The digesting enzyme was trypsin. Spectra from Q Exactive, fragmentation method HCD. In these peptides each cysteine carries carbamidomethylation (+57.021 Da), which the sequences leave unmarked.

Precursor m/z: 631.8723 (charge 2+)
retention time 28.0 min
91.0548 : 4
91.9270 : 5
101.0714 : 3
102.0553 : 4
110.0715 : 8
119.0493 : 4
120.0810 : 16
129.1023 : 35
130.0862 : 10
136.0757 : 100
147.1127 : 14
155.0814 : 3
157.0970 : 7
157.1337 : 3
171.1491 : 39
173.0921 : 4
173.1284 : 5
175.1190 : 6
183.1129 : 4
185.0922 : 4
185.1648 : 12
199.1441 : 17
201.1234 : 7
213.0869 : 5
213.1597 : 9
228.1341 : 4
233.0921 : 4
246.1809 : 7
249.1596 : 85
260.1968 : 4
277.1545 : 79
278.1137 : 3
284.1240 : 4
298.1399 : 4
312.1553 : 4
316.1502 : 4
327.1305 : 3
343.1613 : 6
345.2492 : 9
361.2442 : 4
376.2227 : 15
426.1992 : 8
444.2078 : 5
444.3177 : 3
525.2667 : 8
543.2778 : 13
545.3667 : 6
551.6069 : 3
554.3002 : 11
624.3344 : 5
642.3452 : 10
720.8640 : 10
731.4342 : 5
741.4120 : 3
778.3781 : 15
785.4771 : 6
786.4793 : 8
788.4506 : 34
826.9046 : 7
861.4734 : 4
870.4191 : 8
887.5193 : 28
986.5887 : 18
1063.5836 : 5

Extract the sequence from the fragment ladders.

Precursor: m/z 631.8723; charge: 2+; neutral mass: 1261.730 Da.

y series, C-terminal end first, starting from the mass of water plus a proton (19.018):
y1 147.1127: +128.0949 = K
y2 246.1809: +99.0682 = V
y3 345.2492: +99.0683 = V
y4 444.3177: +99.0685 = V
y5 545.3667: +101.0490 = T
y ion 731.4342: +186.0675 = a gap that fits W, or A + D, or E + G (order open)
y ion 788.4506: +57.0164 = G
y ion 887.5193: +99.0687 = V
y ion 986.5887: +99.0694 = V
Step from the last y ion to MH+: 276.15 = a gap that fits L/I + Y (order open)

Here is the b series, read from the N-terminus and starting from a proton (1.007):
b2 277.1545: +276.1472 = a gap that fits L/I + Y (order open)
b3 376.2227: +99.0682 = V

Sequence with mass gaps: [276.1472]VVG[186.0675]TVVVK.

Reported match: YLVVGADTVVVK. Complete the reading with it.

276.1472 Da is YL, whose residues add up to 276.147.
186.0675 Da is AD, whose residues add up to 186.064.
Whole peptide: calculated 1261.728 Da, measured 1261.730.

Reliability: almost certain, 99%
Fragment annotation: y1-H2O (129.1023), y1-NH3 (130.0862), immonium Y (136.0757), y1 (147.1127), int(VG) (157.0970), int(VV-CO) (171.1491), int(TV-CO) (173.1284), int(TV-H2O) (183.1129), int(LV-CO) (185.1648), int(VV) (199.1441), int(TV) (201.1234), int(LV) (213.1597), int(VGA) (228.1341), y2 (246.1809), a2 (249.1596), b2 (277.1545), int(DTV-H2O) (298.1399), int(DTV) (316.1502), int(VGAD) (343.1613), y3 (345.2492), b3 (376.2227), y4 (444.3177), y5 (545.3667), y7 (731.4342), y8 (788.4506), y9 (887.5193), y10 (986.5887)